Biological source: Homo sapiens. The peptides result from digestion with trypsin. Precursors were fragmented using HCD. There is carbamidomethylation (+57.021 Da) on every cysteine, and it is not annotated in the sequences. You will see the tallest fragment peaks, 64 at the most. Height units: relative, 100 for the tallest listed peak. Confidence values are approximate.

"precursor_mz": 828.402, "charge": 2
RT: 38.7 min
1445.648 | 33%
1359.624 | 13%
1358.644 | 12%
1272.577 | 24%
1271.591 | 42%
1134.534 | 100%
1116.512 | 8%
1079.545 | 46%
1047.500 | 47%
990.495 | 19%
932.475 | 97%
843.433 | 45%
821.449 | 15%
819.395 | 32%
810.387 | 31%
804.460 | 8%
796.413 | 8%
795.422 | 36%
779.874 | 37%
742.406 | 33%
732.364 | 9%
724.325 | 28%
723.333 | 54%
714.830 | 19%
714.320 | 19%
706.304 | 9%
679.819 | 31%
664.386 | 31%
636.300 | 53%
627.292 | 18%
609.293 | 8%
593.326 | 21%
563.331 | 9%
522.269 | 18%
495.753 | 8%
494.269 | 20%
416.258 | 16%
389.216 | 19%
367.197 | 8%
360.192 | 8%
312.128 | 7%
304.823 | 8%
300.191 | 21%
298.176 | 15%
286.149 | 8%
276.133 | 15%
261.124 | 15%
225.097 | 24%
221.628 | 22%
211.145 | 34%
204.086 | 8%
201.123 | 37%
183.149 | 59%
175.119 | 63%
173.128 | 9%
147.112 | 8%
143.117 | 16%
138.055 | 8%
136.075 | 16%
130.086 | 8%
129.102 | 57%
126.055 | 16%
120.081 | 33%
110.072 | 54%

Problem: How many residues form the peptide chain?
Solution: 14 residues in total.

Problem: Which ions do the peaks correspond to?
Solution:
175.119	y1
416.258	y3
563.331	y4
664.386	y5
795.422	y6
932.475	y7
1047.500	y8
1134.534	y9
1271.591	y10
636.300	y10++
1358.644	y11
679.819	y11++
1445.648	y12
723.333	y12++
779.874	y13++
211.145	b2
298.176	b3
522.269	b5
609.293	b6
724.325	b7
286.149	y2-NH3
1116.512	y9-H2O
627.292	y10-H2O++
714.320	y12-H2O++
714.830	y12-NH3++
367.197	b4-H2O
706.304	b7-H2O
183.149	a2
494.269	a5
819.395	p-H2O++
173.128	int. LS-CO
201.123	int. LS
225.097	int. SH
312.128	int. SSH
389.216	int. FLQ
110.072	H immonium
120.081	F immonium

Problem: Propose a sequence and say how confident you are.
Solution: PLSSHSDHMTFLQR
How sure: high

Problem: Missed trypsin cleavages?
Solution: No, none.

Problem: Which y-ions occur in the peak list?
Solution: y1, y3, y4, y5, y6, y7, y8, y9, y10, y11, y12 and y13.